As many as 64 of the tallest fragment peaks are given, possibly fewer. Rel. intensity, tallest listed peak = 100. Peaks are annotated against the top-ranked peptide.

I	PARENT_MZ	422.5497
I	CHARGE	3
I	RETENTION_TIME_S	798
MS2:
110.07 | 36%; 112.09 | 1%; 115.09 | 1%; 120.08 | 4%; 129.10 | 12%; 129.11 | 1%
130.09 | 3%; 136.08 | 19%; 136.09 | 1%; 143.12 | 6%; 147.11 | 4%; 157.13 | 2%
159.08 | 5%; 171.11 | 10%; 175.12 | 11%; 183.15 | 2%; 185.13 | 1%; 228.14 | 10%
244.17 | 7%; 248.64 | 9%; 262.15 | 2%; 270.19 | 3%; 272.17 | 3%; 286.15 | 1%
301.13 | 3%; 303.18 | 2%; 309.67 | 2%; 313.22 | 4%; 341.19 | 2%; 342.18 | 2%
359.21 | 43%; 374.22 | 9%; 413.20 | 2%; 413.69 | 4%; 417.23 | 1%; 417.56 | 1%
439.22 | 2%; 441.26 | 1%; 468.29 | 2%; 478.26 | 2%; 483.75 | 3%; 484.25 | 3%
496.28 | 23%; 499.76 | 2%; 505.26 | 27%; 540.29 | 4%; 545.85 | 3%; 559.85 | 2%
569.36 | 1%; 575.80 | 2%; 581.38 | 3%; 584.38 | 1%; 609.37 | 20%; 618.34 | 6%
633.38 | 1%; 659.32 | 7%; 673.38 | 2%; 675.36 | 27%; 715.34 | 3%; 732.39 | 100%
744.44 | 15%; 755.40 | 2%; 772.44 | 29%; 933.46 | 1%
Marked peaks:
y1 +K: 147.11
y3 +YE: 439.22
y7(2+): 483.75
y8(2+) +L: 540.29
y9(2+) +A: 575.80
y1-H2O: 129.10
y1-NH3: 130.09
a2: 159.08
imm H: 110.07
imm R-NH3: 112.09
imm F: 120.08
imm R: 129.11
imm Y: 136.08
y7(2+) isotope: 484.25
First choice: DALSRHFYEK - confident, 98%
Modified residues: none | Monoisotopic mass: 1264.6200 Da | Mass error: +5.7 ppm | Intensity explained: 19% | Bond coverage: 5 of 9 | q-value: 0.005 | Source protein: Ribonuclease J (rnj, A0A8S0W4M4) | Position in protein: 530-539 | Taxon: Acididesulfobacillus acetoxydans | Order not fixed by the main ion series: S4-F7, Y8-E9

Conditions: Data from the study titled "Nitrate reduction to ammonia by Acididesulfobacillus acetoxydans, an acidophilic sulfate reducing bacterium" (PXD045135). The biological material was derived from Acididesulfobacillus acetoxydans. Sample details: strain: DSM 29876; material: cells; medium: anoxic basal medium with glycerol and yeast extract; time: mid-exponential phase; treatment: sulfate as electron acceptor (20 mM sulfate). Protease: trypsin. Mass spectrometer: Orbitrap Exploris 480. Fragmentation method: HCD.